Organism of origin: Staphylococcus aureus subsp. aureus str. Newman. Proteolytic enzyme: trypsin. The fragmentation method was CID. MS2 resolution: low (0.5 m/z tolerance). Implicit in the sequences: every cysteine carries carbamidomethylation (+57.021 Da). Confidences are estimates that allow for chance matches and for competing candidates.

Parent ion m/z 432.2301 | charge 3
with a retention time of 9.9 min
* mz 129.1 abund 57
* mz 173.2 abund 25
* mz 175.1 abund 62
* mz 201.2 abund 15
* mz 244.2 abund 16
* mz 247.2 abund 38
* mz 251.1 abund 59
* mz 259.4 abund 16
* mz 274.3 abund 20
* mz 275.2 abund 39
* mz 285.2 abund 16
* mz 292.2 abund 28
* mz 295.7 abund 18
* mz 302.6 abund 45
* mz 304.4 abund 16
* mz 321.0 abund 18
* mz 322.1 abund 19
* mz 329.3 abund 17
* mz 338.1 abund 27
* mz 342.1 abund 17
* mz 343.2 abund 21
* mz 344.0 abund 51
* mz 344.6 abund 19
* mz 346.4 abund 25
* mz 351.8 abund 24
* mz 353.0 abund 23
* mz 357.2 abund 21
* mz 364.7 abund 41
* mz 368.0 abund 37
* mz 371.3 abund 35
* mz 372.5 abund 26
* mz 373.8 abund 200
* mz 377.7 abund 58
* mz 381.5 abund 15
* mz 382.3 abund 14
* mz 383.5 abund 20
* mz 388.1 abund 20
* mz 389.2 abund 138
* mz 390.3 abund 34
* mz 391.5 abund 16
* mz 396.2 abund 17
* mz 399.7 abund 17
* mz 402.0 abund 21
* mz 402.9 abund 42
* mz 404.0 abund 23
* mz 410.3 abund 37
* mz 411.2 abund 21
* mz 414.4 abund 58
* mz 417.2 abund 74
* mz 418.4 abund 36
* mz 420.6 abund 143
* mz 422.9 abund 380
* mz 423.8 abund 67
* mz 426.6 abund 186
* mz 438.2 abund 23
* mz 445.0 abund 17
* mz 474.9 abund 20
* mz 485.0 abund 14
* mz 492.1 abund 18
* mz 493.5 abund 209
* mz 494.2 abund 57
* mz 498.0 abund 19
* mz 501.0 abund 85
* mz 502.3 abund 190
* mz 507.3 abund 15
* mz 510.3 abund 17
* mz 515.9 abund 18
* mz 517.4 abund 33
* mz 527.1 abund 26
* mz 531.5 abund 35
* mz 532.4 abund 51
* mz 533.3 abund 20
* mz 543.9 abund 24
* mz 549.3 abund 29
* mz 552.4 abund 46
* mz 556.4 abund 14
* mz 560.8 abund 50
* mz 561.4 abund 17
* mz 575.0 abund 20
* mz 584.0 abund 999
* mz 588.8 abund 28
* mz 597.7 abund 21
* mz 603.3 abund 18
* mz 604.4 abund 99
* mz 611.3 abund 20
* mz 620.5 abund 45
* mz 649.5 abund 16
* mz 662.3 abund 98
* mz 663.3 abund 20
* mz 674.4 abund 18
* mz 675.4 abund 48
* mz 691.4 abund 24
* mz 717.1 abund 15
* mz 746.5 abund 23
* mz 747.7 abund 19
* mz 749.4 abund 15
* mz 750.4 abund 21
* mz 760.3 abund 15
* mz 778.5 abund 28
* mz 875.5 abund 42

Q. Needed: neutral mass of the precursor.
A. First m/z − 1.00728, then × 3: 1293.668 Da.

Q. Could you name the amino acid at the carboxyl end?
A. Residue: arginine (R).

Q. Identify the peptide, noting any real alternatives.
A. KYQEAASKVDR
Confidence: 99%

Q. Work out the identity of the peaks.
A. y1 175.1, b2 292.2, y7^2 373.8, y3 389.2, y3 13C 390.3, precursor-18^3 426.6, y9-18^2 493.5, y9^2 502.3, b4 549.3, b10^2 560.8, y10^2 584.0, y5 604.4, y6 675.4, b6 691.4, y7 746.5, b7 778.5, y8 875.5

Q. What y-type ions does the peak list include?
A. y1, y3, y5, y6, y7, y8, y9 and y10.

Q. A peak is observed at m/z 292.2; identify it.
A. The annotation at m/z 292.2 is b2, which stands for the first 2 residues (KY), charge 1+.